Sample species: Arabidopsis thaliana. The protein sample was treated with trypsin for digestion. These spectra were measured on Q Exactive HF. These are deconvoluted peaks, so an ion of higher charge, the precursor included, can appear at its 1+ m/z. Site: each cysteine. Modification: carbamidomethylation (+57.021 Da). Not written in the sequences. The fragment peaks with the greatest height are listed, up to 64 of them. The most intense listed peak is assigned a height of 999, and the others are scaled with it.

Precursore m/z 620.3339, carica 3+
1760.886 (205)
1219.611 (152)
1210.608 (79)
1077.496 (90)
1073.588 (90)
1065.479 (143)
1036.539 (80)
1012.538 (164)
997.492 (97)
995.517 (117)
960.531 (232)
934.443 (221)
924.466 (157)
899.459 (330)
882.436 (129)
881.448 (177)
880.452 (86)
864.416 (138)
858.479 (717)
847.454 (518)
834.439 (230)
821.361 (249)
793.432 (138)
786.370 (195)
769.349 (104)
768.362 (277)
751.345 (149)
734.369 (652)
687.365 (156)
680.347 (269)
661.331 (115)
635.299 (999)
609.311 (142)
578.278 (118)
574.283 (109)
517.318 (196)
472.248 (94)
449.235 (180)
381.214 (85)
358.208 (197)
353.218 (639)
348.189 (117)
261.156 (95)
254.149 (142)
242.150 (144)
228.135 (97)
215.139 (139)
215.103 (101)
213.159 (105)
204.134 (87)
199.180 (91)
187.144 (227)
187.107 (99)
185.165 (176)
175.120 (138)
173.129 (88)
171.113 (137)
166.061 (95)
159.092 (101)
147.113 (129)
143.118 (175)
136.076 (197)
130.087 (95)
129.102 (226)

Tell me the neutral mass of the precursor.
The calculation (m/z − 1.00728) × 3 returns 1857.980 Da.

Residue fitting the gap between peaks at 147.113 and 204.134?
Here the gap is 57.021, a match for glycine (G) with its residue mass of 57.021.

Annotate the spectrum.
129.10 is y1-H2O, 130.09 is y1-NH3, 147.11 is y1, 185.17 is internal LV-CO, 187.11 is y2-NH3, 187.14 is a2, 204.13 is y2, 213.16 is internal LV, 215.14 is b2, 228.14 is internal LN, 348.19 is y4, 449.24 is y5, 578.28 is y6, 635.30 is y7, 734.37 is y8, 768.36 is b7-H2O, 769.35 is b7-NH3, 786.37 is b7, 847.45 is y9, 881.45 is b8-H2O, 882.44 is b8-NH3, 899.46 is b8, 960.53 is y10, 995.52 is b9-NH3, 1012.54 is b9

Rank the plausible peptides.
TLNNNQTLILVGETGSGK 99%

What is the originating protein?
Probable pre-mRNA-splicing factor ATP-dependent RNA helicase DEAH2 (At3g62310, Q9LZQ9), residues 73 to 90; the same sequence is also encoded elsewhere (other genes: 2).

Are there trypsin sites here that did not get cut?
Zero missed sites.

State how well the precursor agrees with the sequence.
The theoretical value, m/z 620.3338, yields a relative error of +0.1 ppm.